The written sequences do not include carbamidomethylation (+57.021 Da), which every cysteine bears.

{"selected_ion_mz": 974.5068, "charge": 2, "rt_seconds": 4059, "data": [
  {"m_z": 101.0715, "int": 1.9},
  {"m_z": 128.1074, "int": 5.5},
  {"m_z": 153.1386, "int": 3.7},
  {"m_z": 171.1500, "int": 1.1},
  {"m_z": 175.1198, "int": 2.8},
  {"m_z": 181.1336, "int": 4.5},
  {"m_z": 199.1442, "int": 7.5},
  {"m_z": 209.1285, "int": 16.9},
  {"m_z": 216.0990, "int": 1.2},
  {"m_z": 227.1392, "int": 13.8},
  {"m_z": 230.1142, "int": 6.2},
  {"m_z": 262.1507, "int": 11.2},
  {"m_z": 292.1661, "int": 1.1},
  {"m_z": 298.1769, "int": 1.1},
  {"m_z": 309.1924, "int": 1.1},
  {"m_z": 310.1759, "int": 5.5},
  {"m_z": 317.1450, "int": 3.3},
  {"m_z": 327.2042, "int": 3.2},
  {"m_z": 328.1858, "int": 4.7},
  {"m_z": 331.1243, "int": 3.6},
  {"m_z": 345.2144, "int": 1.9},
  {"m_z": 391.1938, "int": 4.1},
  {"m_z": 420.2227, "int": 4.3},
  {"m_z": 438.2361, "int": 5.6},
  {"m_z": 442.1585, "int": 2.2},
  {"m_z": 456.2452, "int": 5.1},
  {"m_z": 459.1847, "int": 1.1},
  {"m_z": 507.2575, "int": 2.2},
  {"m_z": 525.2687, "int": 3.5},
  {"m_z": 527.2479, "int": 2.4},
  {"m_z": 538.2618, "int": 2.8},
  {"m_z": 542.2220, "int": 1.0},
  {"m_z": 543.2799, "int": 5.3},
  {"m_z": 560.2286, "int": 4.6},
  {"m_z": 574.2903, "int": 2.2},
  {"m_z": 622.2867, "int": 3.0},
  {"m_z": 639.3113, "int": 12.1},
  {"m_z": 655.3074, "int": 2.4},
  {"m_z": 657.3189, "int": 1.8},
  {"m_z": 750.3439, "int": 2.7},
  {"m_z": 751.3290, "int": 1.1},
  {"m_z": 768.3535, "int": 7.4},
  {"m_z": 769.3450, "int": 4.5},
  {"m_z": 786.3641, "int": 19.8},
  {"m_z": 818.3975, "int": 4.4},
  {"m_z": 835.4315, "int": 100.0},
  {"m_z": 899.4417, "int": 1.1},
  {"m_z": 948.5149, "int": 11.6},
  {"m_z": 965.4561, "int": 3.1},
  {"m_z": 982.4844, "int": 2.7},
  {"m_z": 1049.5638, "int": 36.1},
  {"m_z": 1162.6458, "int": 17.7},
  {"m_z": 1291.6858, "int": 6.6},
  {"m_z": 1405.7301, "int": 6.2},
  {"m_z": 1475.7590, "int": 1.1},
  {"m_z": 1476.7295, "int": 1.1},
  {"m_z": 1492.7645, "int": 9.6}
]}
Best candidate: [Acetyl]-LATQSNEITIPVTFESR [0.80]
Ions assigned:
m/z 101.0715: immonium Q
m/z 128.1074: a1+
m/z 175.1198: y1+
m/z 199.1442: a2+
m/z 209.1285: b2-H2O+
m/z 216.0990: QS internal
m/z 227.1392: b2+
m/z 230.1142: TQ internal
m/z 262.1507: y2+
m/z 298.1769: PVT internal
m/z 310.1759: b3-H2O+
m/z 317.1450: TQS internal
m/z 328.1858: b3+
m/z 331.1243: SNE internal
m/z 391.1938: y3+
m/z 438.2361: b4-H2O+
m/z 456.2452: b4+
m/z 459.1847: QSNE internal
m/z 525.2687: b5-H2O+
m/z 538.2618: y4+
m/z 543.2799: b5+
m/z 574.2903: PVTFE internal
m/z 622.2867: y5-NH3+
m/z 639.3113: y5+
m/z 657.3189: b6+
m/z 768.3535: b7-H2O+
m/z 786.3641: b7+
m/z 818.3975: y7-NH3+
m/z 835.4315: y7+
m/z 899.4417: b8+
m/z 948.5149: y8+
m/z 982.4844: b9-H2O+
m/z 1049.5638: y9+
m/z 1162.6458: y10+
m/z 1291.6858: y11+
m/z 1405.7301: y12+
m/z 1492.7645: y13+

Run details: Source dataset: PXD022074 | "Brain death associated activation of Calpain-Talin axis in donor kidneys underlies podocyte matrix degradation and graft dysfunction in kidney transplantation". Sample organism: Homo sapiens. Recorded for this sample: run type: fraction series; material: kidney cortex biopsy, pooled; fraction: gel slice 19. Proteolysis: trypsin. MS used: Q Exactive HF.